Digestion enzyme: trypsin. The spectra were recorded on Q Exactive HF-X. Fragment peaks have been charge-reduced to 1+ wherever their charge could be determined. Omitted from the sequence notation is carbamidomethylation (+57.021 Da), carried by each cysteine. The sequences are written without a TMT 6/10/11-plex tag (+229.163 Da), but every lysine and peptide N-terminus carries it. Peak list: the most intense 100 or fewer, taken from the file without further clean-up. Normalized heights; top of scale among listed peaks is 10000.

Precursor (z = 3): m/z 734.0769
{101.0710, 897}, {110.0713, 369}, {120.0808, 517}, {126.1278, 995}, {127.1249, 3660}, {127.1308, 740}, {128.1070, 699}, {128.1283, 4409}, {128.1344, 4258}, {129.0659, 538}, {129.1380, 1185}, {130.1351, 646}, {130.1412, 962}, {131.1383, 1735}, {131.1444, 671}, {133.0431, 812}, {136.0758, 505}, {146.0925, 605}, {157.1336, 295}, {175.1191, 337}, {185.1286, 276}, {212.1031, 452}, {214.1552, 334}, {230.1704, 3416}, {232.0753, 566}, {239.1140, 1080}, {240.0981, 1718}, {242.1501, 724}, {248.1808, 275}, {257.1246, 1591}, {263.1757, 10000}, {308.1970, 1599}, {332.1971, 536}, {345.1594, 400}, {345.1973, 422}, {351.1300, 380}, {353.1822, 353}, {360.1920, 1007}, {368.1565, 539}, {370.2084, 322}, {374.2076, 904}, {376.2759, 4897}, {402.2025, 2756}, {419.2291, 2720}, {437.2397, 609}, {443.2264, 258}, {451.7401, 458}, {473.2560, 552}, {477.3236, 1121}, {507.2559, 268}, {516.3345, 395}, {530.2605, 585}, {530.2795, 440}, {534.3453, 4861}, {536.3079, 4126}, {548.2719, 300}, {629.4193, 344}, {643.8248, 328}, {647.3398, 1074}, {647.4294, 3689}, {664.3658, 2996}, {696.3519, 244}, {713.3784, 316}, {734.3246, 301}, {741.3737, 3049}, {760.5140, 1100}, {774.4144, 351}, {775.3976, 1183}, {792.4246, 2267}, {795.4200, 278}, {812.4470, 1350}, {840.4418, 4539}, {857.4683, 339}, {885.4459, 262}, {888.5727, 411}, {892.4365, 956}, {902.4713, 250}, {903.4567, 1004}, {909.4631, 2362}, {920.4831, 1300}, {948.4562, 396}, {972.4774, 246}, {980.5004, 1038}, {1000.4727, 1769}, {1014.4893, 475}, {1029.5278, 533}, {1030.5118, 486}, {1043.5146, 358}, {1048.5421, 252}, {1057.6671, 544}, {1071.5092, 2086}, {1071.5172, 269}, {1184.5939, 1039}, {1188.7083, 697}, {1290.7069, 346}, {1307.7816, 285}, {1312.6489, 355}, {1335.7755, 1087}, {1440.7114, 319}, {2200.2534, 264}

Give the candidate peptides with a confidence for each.
1. DQGPNVCALQQILGTK (almost certain, 99%)

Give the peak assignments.
101.07 → imm. Q
126.13 → reporter
127.12 → reporter
127.13 → reporter
128.13 → reporter
128.13 → reporter
129.14 → reporter
130.14 → reporter
130.14 → reporter
131.14 → reporter
131.14 → reporter
133.04 → imm. C(cam)
230.17 → tag ion
345.16 → internal CAL
345.20 → b1
370.21 → internal LQQ
376.28 → y1
473.26 → b2
477.32 → y2
516.33 → y3-18
530.28 → b3
534.35 → y3
629.42 → y4-18
647.43 → y4
713.38 → a5
741.37 → b5
760.51 → y5
812.45 → a6
840.44 → b6
888.57 → y6
972.48 → a7
1000.47 → b7
1043.51 → a8
1071.51 → b8
1184.59 → b9
1312.65 → b10
1440.71 → b11

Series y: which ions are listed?
y1, y2, y3, y4, y5 and y6.

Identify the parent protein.
Periostin (POSTN, Q15063), residues 38 to 53.

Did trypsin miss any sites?
Zero.